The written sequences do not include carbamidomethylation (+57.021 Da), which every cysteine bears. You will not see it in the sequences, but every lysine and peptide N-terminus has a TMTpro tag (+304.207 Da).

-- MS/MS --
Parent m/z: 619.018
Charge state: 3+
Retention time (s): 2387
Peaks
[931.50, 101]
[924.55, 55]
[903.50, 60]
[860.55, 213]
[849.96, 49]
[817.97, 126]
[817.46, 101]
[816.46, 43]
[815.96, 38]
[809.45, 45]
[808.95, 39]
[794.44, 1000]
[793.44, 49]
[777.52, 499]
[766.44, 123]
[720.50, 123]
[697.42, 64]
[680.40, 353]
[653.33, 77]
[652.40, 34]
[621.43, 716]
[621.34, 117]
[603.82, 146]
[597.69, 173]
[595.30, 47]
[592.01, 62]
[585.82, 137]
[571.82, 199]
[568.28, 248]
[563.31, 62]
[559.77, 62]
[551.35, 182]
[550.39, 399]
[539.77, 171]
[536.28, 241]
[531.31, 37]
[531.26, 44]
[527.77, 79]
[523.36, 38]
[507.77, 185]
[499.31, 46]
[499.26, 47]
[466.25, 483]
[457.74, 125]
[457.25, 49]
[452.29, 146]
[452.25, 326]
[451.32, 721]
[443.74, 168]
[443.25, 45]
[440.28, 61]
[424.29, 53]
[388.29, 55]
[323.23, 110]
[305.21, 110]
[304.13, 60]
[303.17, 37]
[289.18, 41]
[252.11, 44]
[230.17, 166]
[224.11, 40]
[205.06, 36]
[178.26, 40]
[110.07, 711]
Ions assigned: y1 (451.32), y2 (550.39), y3 (621.43), y4 (720.50), y5 (777.52), y6 (924.55), y7^2 (531.31), b1 (452.29), b2 (551.35), b3 (680.40), b4 (794.44), b5 (931.50), b5^2 (466.25), b6^2 (539.77), b7^2 (568.28), b9^2 (653.33), y6-CH4SO (860.55), y7-CH4SO^2 (499.31), b5-H2O^2 (457.25), b5-NH3^2 (457.74), b6-NH3^2 (531.26), b7-NH3^2 (559.77), a1 (424.29), a2 (523.36), a3 (652.40), a4 (766.44), a5 (903.50), parent-CH4SO^3 (597.69), int M(+15.99)G (205.06), int NH-CO (224.11), int NH (252.11), int M(+15.99)GV (304.13), Imm-H (110.07), whole tag (305.21)
Match: FVENHM(+15.99)GVAVK (prob. 99%)
Mods: oxidation on M6 | Monoisotopic mass: 1854.0319 Da | Bonds covered: 10 of 10 | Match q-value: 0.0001 | Protein: Adenylosuccinate synthetase isozyme 1 (Adss1, P28650) | Residues: 432-442 | Measured neutral mass: 1854.032 Da

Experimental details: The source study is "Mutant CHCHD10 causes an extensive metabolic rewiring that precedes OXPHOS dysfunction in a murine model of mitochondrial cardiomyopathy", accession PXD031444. Organism of origin: Mus musculus. The sample: material: heart. Digestion of the proteins employed trypsin. Instrument = Orbitrap Fusion Lumos; fragmentation = HCD.